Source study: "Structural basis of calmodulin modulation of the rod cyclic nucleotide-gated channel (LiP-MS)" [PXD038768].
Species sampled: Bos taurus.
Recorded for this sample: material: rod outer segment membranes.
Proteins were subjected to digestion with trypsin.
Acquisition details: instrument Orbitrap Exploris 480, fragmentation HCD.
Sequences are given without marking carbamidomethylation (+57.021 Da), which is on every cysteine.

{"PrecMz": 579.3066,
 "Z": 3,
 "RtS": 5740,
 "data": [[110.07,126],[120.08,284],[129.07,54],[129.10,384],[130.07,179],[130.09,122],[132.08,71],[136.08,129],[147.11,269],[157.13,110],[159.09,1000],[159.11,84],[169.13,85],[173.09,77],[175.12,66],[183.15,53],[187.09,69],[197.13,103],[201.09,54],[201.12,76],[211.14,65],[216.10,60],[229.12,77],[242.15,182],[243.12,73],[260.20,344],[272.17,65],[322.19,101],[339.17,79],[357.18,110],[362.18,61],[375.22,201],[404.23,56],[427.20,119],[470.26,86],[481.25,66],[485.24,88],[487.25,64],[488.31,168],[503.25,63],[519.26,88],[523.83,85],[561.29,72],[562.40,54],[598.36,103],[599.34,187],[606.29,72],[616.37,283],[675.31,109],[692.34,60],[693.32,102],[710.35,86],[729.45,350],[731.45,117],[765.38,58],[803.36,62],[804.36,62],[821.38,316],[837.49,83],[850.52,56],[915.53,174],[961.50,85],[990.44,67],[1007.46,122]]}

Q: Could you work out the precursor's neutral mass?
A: Computed: 1734.898 Da. Method: (m/z − 1.00728) × 3.

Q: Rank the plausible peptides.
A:
1. KFQDSSQWLQIDLK (very strong, 99%)

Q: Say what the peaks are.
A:
mz,ion
159.09,immonium W
129.10,y1-H2O
729.45,y6
260.20,y2
821.38,b7
120.08,immonium F
616.37,y5
147.11,y1
375.22,y3
599.34,y5-NH3
242.15,int LQ
915.53,y7
488.31,y4
130.09,y1-NH3
1007.46,b8
357.18,int QID
675.31,b6-H2O
598.36,y5-H2O
693.32,b6
519.26,b4
470.26,int LQID
229.12,int ID
201.12,int ID-CO
606.29,b5
990.44,b8-NH3
804.36,b7-NH3
803.36,b7-H2O
216.10,int SQ
404.23,b3

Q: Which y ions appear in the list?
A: y1, y2, y3, y4, y5, y6 and y7.

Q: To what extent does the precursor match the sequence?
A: The mass error is +2.2 ppm, as the calculated m/z is 579.3053.

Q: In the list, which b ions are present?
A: b3, b4, b5, b6, b7 and b8.